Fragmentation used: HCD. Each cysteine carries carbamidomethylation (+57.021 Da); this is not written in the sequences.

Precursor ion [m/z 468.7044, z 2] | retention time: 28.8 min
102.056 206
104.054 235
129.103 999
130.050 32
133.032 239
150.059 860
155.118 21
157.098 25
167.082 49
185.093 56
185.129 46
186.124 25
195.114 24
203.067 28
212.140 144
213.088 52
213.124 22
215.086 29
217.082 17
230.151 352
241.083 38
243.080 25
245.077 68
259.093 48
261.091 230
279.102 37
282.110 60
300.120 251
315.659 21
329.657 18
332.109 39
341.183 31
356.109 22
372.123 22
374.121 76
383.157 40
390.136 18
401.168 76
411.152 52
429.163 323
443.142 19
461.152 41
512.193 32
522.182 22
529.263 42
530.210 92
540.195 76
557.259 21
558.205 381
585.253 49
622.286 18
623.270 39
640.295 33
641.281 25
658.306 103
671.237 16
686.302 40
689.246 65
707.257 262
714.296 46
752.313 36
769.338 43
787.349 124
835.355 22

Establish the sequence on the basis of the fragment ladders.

Precursor at m/z 468.7044 and 2+, hence neutral mass 935.394 Da.

y-ion series, C-terminus onward, starting at 19.018 (water plus a proton):
y1 150.059: +131.041 = M
y2 279.102: +129.043 = E
y 707.257: +428.155 = a gap that this step does not resolve
y 835.355: +128.098 = K
Subtract the last y ion from the whole peptide (MH+): 101.05 = T

b ladder from the N-terminus, baseline proton = 1.007:
b2 230.151: +229.144 = possibly K + T (order not shown)
b 529.263: +299.112 = a gap that this step does not resolve
b 658.306: +129.043 = E
b 787.349: +129.043 = E
Gap from the last b ion to MH+ - H2O: 131.04 = M

These steps get as far as TK[gap 299.112]EEM, leaving the gaps open.

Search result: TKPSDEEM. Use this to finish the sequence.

The gap of 299.112 is PSD, calculated 299.112.
Whole peptide: calculated 935.391 Da, measured 935.394.

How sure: 98%
Fragment matches:
  150.059 y1
  558.205 int. PSDEE
  230.151 b2
  429.163 int. PSDE
  707.257 y6
  300.120 int. PSD
  104.054 M immonium
  261.091 y2-18
  102.056 E immonium
  212.140 b2-18
  787.349 b7
  658.306 b6
  374.121 int. DEE
  689.246 y6-18
  282.110 int. PSD-18
  769.338 b7-18
  529.263 b5
  461.152 int. SDEE
  332.109 int. SDE
  279.102 y2
  640.295 b6-18
  641.281 b6-17
  356.109 int. DEE-18
  835.355 y7
  213.124 b2-17
  329.657 b6^2
  390.136 y3-18